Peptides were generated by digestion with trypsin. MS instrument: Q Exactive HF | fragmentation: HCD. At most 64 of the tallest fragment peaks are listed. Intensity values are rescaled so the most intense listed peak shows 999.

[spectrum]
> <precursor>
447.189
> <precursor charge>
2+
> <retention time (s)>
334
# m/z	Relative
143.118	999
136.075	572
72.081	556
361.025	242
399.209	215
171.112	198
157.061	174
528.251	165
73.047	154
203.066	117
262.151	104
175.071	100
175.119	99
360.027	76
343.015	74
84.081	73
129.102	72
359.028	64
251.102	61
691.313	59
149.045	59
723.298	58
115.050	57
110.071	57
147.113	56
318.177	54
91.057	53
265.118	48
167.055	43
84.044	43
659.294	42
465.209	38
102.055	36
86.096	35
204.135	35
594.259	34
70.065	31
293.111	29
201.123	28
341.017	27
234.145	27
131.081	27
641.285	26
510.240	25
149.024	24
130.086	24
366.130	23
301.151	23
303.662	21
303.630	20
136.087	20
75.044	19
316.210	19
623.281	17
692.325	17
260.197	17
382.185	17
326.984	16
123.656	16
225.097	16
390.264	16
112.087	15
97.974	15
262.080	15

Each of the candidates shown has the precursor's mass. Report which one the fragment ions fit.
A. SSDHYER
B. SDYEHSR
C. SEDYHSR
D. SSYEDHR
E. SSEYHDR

B: SDYEHSR. Matching the b and y ions to the spectrum gives 2 for A, 7 for B, 3 for C, 2 for D and 2 for E.

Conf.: 0.98
Ions assigned: {"Imm-Y": 136.075, "y3": 399.209, "y4": 528.251, "b2": 203.066, "y2": 262.151, "a2": 175.071, "y1": 175.119, "y5": 691.313, "Imm-H": 110.071, "Imm-E-H2O": 84.044, "Imm-E": 102.055, "y4-H2O": 510.240, "b3": 366.130, "y3-NH3": 382.185, "Imm-R-NH3": 112.087}